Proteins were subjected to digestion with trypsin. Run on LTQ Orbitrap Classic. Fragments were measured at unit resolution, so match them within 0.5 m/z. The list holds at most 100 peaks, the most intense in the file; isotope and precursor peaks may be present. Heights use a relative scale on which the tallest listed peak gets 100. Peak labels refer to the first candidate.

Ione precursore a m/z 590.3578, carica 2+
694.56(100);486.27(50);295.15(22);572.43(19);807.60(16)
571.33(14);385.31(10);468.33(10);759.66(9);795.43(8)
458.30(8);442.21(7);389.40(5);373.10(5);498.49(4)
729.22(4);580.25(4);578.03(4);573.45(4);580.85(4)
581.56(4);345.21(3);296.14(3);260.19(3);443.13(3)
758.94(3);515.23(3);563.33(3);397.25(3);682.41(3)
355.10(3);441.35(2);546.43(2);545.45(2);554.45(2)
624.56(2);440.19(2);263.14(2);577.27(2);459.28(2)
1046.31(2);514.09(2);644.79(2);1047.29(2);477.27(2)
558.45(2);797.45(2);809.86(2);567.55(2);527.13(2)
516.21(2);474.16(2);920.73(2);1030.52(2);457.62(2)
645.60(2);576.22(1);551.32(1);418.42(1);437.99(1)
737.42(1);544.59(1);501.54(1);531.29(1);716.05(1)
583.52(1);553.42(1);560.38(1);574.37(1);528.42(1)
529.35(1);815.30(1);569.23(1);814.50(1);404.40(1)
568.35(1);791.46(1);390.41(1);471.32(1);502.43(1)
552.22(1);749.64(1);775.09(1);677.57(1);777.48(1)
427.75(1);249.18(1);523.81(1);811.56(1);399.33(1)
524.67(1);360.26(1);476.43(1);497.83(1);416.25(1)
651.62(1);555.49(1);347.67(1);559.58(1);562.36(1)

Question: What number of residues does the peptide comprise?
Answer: 11 residues long.

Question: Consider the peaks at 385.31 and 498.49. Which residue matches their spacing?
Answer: Gap of 113.18 observed, consistent with residue mass 113.08 for leucine or isoleucine (L/I).

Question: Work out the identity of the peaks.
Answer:
b3	260.19
a4	345.21
b4-H2O	355.10
b4	373.10
y3	385.31
a5	458.30
b5-H2O	468.33
b5	486.27
y4	498.49
prec-H2O++	581.56
b7	682.41
y6	694.56
b8	795.43
y7	807.60

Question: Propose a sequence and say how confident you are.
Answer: SGDILPVLPLR
Probability correct: 99%

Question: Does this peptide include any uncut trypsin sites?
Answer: No missed cleavages.

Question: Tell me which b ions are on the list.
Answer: b3, b4, b5, b7 and b8.